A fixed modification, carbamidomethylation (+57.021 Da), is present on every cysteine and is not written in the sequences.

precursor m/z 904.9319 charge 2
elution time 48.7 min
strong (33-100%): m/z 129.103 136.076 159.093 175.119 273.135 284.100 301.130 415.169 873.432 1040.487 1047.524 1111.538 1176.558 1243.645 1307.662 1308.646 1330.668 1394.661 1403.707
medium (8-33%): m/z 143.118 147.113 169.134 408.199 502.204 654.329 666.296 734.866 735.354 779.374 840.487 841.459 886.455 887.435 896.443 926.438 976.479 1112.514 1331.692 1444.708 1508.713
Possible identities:
1. NWNSPVANFIM(ox)ESQR: 99%
Mass error: +10.0 ppm
Matched intensity: 56%
Backbone bonds with an ion: 9 of 14
Species: Homo sapiens
Neutral mass: 1807.849 Da
Fragment matches: y1 (175.119); y5 (666.296); y6 (779.374); y7 (926.438); y8 (1040.487); y9 (1111.538); y11 (1307.662); y11++ (654.329); y12 (1394.661); y13 (1508.713); b2 (301.130); b3 (415.169); b4 (502.204); y9-CH4SO (1047.524); y11-CH4SO (1243.645); b2-NH3 (284.100); a2 (273.135); int. FIM(ox) (408.199); Imm-W (159.093)

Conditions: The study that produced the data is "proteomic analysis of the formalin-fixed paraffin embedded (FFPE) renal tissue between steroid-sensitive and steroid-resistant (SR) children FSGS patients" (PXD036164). This one is from Homo sapiens. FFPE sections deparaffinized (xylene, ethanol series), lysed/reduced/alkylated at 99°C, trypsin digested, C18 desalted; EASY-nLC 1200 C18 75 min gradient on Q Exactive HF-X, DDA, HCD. The digestion used trypsin. Fragment ions were generated by HCD.